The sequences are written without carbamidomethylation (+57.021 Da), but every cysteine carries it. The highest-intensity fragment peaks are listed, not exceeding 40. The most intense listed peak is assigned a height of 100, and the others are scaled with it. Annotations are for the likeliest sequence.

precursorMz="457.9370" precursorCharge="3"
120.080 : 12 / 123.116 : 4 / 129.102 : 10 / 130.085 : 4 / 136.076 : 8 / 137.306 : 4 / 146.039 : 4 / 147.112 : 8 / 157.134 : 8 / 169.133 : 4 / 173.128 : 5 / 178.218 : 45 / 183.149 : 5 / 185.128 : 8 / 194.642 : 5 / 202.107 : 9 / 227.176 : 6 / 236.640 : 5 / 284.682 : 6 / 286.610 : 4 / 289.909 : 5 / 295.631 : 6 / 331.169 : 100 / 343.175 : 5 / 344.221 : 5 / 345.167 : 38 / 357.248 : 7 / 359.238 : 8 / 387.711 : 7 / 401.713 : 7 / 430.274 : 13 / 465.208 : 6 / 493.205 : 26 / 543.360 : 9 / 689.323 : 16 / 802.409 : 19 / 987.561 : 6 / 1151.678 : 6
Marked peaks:
157.13	a2
185.13	b2
359.24	y3
430.27	y4
543.36	y5
987.56	y8
Match: LALSSDK[+114.0429]IAALR (probable)
Formula: C59H106N18O19; Theoretical neutral mass: 1370.7882 Da; Matched intensity: 12%; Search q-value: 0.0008; From protein: COMM domain-containing protein 8 (COMMD8, Q9NX08); Residues: 126-137; Taxon: Homo sapiens

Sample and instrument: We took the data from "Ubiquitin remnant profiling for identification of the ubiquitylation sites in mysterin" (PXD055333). organism=Homo sapiens. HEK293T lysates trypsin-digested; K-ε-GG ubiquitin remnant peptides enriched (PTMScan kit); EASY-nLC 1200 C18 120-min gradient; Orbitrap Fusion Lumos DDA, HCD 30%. Sample conditions: strain: HEK293T; material: cells; genotype: mysterin RING finger mutant (H4014N) overexpression; extract: K-ε-GG ubiquitin remnant peptide enrichment. The digest was prepared with trypsin. The mass spectrometer used was Orbitrap Fusion Lumos, with HCD as the fragmentation method.